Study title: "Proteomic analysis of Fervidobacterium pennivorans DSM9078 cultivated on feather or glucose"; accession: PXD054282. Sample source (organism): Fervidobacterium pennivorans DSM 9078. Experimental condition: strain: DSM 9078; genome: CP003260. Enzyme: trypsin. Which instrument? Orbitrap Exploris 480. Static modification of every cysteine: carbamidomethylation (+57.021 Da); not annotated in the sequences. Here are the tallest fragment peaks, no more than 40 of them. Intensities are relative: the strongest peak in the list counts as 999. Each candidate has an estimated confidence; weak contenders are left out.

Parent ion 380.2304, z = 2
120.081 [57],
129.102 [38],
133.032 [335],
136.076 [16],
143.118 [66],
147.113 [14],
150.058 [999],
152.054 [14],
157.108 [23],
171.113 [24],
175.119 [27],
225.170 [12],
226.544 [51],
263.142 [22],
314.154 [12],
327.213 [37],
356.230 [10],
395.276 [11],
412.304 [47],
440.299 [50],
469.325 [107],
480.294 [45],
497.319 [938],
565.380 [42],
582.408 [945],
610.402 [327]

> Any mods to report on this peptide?
None to report.

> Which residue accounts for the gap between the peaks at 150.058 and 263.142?
The observed gap, 113.084, agrees with the residue mass of leucine or isoleucine (L/I), 113.084.

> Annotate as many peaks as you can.
150.06 y1 +M, 263.14 y2 +I, 327.21 b3 +RIG, 440.30 b4 +L, 497.32 b5 +G, 610.40 b6 +I, 480.29 b5-NH3, 412.30 a4, 469.33 a5, 582.41 a6, 143.12 int IG-CO, 171.11 int IG

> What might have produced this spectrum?
RIGLGIM [highly likely, 95%]